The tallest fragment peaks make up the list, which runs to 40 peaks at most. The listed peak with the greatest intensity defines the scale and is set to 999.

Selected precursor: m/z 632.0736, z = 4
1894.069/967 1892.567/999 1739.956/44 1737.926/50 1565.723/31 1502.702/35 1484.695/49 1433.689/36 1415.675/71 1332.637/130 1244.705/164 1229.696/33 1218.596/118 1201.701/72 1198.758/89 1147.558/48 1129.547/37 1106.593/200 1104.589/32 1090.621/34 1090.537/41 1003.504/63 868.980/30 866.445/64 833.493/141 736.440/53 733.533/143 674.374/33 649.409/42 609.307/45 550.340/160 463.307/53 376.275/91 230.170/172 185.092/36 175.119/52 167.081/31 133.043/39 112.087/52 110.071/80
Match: (+229.16)-TYDSGIHSGANTC(+57.02)VPSVSSK(+229.16)
Assignment confidence: almost certain, 99%
Lower-ranked matches: none
Mods: a TMT 6/10/11-plex tag on the N-terminus, carbamidomethylation on C13 and a TMT 6/10/11-plex tag on K20
Molecular formula: C101[13C]8H175N27[15N]2O37S
Precursor error: +0.8 ppm
Cleavages seen: 14 of 19
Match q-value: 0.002
Source protein: Junction plakoglobin (JUP, P14923)
Residues: 21-40
Precursor neutral mass: 2524.265 Da
Termini: one end was not made by the enzyme
Stretches of unproven order: T1-D3, S4-I6, C13-V14
Interpreted peaks:
1894.069/967 [?] 1892.567/999 [?] 1739.956/44 [?] 1737.926/50 [?] 1565.723/31 [?] 1502.702/35 [?] 1484.695/49 [?] 1433.689/36 [b12] 1415.675/71 [b12-H2O] 1332.637/130 [b11] 1244.705/164 [?] 1229.696/33 [?] 1218.596/118 [b10] 1201.701/72 [?] 1198.758/89 [?] 1147.558/48 [b9] 1129.547/37 [b9-H2O] 1106.593/200 [?] 1104.589/32 [?] 1090.621/34 [?] 1090.537/41 [b8] 1003.504/63 [b7] 868.980/30 [?] 866.445/64 [b6] 833.493/141 [y6] 736.440/53 [y5] 733.533/143 [?] 674.374/33 [?] 649.409/42 [y4] 609.307/45 [b3] 550.340/160 [y3] 463.307/53 [y2] 376.275/91 [y1] 230.170/172 [intact tag] 185.092/36 [?] 175.119/52 [?] 167.081/31 [?] 133.043/39 [imm C(cam)] 112.087/52 [?] 110.071/80 [imm H]

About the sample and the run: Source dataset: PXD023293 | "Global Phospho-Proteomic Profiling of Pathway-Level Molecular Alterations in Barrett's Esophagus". The material is from Homo sapiens. Sample conditions: material: esophageal biopsy; multiplexed: Barrett's esophagus, paired adjacent normal and non-Barrett's control biopsies. Enzymatic digestion was performed using trypsin. These spectra were measured on Q Exactive HF-X. Fragment m/z values are singly charged equivalents where a charge could be assigned, and as recorded otherwise.